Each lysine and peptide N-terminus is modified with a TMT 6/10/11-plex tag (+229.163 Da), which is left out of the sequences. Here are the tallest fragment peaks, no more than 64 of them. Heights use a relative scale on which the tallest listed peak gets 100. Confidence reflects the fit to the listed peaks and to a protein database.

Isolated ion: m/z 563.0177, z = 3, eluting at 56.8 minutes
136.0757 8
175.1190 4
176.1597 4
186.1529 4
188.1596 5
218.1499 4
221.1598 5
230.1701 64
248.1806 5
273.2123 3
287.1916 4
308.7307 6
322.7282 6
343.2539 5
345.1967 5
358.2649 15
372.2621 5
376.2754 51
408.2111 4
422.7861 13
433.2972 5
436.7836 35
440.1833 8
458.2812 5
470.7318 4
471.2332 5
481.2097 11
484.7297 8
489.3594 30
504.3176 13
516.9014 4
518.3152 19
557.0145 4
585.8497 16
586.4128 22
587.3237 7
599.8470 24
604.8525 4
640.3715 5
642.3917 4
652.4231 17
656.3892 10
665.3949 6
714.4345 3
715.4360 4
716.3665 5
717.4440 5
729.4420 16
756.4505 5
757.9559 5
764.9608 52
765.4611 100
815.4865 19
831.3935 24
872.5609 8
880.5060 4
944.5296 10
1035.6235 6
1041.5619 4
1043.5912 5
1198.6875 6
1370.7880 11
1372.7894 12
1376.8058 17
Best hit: GKVEYYLK - 80%; GKVEYYIK - 20%
Neutral mass: 1686.031 Da
Annotated peaks (top candidate): imm(Y) at 136.0757, intact tag at 230.1701, b1 at 287.1916, b2++ at 322.7282, y1-H2O at 358.2649, b3++ at 372.2621, y1 at 376.2754, b4++ at 436.7836, y2 at 489.3594, b5++ at 518.3152, parent-H2O+++ at 557.0145, b6++ at 599.8470, y3 at 652.4231, b7++ at 656.3892, y4 at 815.4865, b4 at 872.5609, y5 at 944.5296, b5 at 1035.6235, y6 at 1043.5912, b6 at 1198.6875

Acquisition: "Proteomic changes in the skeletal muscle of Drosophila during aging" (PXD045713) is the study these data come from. The material is from Drosophila melanogaster. Conditions of this sample: run type: fraction series; strain: w1118; material: thorax (skeletal muscle), male; mixed conditions: age 1 week and 8 weeks; fraction: 6. Protein cleavage by trypsin. Data were collected with HCD fragmentation on Orbitrap Fusion.